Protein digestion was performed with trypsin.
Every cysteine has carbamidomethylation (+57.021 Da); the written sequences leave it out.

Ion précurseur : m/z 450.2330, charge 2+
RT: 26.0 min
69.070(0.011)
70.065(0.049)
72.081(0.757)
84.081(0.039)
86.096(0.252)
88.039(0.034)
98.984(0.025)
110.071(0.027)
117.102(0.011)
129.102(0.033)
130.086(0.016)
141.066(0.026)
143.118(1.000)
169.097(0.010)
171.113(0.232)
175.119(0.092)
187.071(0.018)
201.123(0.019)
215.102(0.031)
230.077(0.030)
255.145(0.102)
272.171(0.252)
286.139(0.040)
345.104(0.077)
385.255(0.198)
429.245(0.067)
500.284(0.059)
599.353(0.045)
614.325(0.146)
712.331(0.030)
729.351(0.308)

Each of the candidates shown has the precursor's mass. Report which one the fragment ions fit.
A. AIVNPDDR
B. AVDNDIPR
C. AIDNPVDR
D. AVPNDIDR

The answer is B.

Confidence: almost certain
Annotated peaks: imm P at 70.065 | imm V at 72.081 | imm L/I at 86.096 | imm D at 88.039 | a2 at 143.118 | b2 at 171.113 | y1 at 175.119 | internal VD at 215.102 | internal DN at 230.077 | y2-NH3 at 255.145 | y2 at 272.171 | b3 at 286.139 | internal DND at 345.104 | y3 at 385.255 | y4 at 500.284 | y5 at 614.325 | y6-NH3 at 712.331 | y6 at 729.351